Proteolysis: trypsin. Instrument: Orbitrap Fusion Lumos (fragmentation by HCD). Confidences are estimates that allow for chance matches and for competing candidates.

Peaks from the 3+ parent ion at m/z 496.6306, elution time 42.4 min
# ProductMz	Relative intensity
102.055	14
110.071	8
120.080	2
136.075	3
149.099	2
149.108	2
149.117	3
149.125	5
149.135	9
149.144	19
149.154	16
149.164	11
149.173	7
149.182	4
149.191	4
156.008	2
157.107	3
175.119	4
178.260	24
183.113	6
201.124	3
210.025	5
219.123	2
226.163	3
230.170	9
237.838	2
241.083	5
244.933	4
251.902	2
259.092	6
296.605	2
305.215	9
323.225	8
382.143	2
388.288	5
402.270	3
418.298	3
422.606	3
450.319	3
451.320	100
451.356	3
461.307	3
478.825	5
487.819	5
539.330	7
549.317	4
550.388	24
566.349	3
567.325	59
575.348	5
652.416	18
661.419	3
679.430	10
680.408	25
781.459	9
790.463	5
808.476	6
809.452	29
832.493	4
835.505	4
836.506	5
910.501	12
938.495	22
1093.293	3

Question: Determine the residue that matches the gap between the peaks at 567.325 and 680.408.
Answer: Measured gap 113.083 versus residue mass 113.084: a match to leucine or isoleucine (L/I).

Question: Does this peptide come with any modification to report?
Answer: Yes, it carries a TMTpro tag on K10.

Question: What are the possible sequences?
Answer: {"RLPEAIEEVK(+304.21)": "99%"}

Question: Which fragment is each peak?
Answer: 451.32 y(1), 226.16 y(1)^2, 550.39 y(2), 679.43 y(3), 808.48 y(4), 567.33 b(5), 680.41 b(6), 809.45 b(7), 938.50 b(8), 661.42 y(3)-H2O, 790.46 y(4)-H2O, 175.12 b(3)-H2O^2, 549.32 b(5)-H2O, 539.33 a(5), 652.42 a(6), 781.46 a(7), 910.50 a(8), 241.08 internal EE-H2O, 259.09 internal EE, 102.06 imm E, 305.22 whole tag

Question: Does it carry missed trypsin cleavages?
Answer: The sequence shows 1: after R1.

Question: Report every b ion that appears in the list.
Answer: b5, b6, b7 and b8.